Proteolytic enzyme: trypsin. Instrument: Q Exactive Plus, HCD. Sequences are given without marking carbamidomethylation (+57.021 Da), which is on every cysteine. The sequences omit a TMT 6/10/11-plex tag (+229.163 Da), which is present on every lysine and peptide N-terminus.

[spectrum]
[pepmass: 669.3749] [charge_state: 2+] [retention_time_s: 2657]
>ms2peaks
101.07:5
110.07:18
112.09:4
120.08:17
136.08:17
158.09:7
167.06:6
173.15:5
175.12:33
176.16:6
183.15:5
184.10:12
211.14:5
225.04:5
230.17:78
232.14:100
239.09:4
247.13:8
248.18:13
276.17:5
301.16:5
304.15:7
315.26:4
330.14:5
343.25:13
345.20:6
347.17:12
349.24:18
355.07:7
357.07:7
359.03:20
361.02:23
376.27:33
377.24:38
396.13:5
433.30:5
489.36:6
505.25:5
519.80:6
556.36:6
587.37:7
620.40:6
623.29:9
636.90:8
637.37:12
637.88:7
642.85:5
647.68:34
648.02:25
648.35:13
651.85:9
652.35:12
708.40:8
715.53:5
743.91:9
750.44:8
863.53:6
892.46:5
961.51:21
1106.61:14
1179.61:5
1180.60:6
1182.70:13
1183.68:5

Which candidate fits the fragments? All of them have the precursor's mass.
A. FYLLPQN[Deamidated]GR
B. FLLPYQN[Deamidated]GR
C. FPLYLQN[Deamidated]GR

Which one? C, FPLYLQN[Deamidated]GR.

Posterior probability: 99%
What each peak is:
175.12 → y1
232.14 → y2
347.17 → y3
961.51 → y8
377.24 → b1
587.37 → b3
750.44 → b4
863.53 → b5
1106.61 → b7
158.09 → y1-NH3
330.14 → y3-NH3
349.24 → a1
101.07 → imm. Q
112.09 → imm. R-NH3
120.08 → imm. F
136.08 → imm. Y
230.17 → intact tag